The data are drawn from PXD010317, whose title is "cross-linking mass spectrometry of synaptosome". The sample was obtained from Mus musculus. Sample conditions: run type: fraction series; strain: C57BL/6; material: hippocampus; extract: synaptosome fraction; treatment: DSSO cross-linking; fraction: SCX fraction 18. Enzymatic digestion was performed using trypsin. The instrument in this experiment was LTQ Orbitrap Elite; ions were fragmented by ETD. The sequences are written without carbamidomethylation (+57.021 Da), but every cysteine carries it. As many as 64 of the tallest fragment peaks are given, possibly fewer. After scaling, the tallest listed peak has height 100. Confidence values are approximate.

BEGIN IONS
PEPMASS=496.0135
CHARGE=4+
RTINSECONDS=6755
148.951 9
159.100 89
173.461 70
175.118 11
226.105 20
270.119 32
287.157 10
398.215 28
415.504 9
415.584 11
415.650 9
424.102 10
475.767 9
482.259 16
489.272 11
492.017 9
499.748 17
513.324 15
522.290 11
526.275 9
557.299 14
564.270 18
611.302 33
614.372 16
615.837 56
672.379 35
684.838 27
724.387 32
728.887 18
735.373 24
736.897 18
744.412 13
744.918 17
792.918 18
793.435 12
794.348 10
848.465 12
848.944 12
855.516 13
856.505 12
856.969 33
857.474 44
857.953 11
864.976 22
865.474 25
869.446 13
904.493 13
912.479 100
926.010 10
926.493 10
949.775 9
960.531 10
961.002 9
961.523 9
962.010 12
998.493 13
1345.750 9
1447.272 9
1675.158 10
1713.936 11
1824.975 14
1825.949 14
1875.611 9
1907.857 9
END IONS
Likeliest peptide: DHKQELTEELAGTILQR (prob. 99%)
Mods: none
Precursor mass error: -1.4 ppm
Matched intensity: 46%
Bond coverage: 10 of 16
Species: Mus musculus
Observed mass: 1980.025 Da
Residues whose order the peaks leave open: D1-H2, E5-T7, L10-G12
Fragment assignments: 159.100 (z_1), 175.118 (y_1), 270.119 (c_2), 287.157 (z_2), 398.215 (c_3), 499.748 (c_8 2+), 513.324 (z_4), 526.275 (c_4), 557.299 (z_10 2+), 564.270 (c_9 2+), 614.372 (z_5), 684.838 (c_12 2+), 728.887 (z_13 2+), 735.373 (c_13 2+), 792.918 (z_14 2+), 855.516 (z_8), 856.969 (z_15 2+), 857.474 (z_15 2+ isotope), 869.446 (c_7), 912.479 (c_16 2+), 998.493 (c_8), 1713.936 (z_15+H)